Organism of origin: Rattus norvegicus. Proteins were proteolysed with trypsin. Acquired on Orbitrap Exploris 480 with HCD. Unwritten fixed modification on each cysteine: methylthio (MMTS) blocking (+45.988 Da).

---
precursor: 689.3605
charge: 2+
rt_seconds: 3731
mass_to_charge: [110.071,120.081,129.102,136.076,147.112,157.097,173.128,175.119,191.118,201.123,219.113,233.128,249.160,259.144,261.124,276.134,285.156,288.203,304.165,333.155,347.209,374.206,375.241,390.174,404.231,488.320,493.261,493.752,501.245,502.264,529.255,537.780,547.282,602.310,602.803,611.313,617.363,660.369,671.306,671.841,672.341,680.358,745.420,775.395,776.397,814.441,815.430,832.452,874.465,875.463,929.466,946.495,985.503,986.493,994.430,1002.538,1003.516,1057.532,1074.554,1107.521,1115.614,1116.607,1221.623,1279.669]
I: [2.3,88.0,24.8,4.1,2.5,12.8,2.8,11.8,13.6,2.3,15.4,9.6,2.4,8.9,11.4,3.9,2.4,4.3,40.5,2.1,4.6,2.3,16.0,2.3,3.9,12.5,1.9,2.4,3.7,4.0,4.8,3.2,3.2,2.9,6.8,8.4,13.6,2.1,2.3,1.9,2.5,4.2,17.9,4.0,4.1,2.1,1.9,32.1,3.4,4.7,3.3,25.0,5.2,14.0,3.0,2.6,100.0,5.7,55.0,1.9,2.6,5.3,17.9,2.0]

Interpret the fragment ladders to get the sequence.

Precursor record: m/z 689.3605 | charge 2+ | neutral mass 1376.706 Da.

Reading the y ions from the C-terminus, with water plus a proton (19.018) as the start:
y1 175.119: +156.101 = R
y2 288.203: +113.084 = L/I
y4 488.320: +200.117 = a gap that may be L/I + S, or T + V (this step gives no order)
y5 617.363: +129.043 = E
y6 745.420: +128.057 = Q
y7 832.452: +87.032 = S
y8 946.495: +114.043 = N
y9 1003.516: +57.021 = G
y10 1074.554: +71.038 = A
y11 1221.623: +147.069 = F
Gap from the last y ion to MH+: 156.09 = a gap that may be R, or G + V (this step gives no order)

b ions: N-terminus first, starting mass one proton (1.007):
b 157.097: +156.090 = a gap that may be R, or G + V (this step gives no order)
b 304.165: +147.068 = F

These singly charged ions give only part of the sequence: <gap 156.090>FAGNSQE<gap 200.117>LR. I and L are not distinguished.

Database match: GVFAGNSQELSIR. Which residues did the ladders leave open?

156.090 = GV (calculated 156.090)
200.117 = LS (calculated 200.116)
Total: 1376.705 Da calculated, 1376.706 Da from the precursor.

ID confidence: almost certain, 99%
Labelled peaks: 175.119 (y(1)) | 288.203 (y(2)) | 488.320 (y(4)) | 617.363 (y(5)) | 745.420 (y(6)) | 832.452 (y(7)) | 946.495 (y(8)) | 1003.516 (y(9)) | 502.264 (y(9)^2+) | 1074.554 (y(10)) | 537.780 (y(10)^2+) | 1221.623 (y(11)) | 611.313 (y(11)^2+) | 157.097 (b(2)) | 304.165 (b(3)) | 814.441 (y(7)-H2O) | 815.430 (y(7)-NH3) | 929.466 (y(8)-NH3) | 985.503 (y(9)-H2O) | 986.493 (y(9)-NH3) | 493.261 (y(9)-H2O^2+) | 493.752 (y(9)-NH3^2+) | 1057.532 (y(10)-NH3) | 602.310 (y(11)-H2O^2+) | 602.803 (y(11)-NH3^2+) | 129.102 (a(2)) | 680.358 (prec-H2O^2+) | 173.128 (internal-LS-CO) | 191.118 (internal-FA-CO) | 201.123 (internal-LS) | 219.113 (internal-FA) | 276.134 (internal-FAG) | 390.174 (internal-FAGN) | 120.081 (F immonium)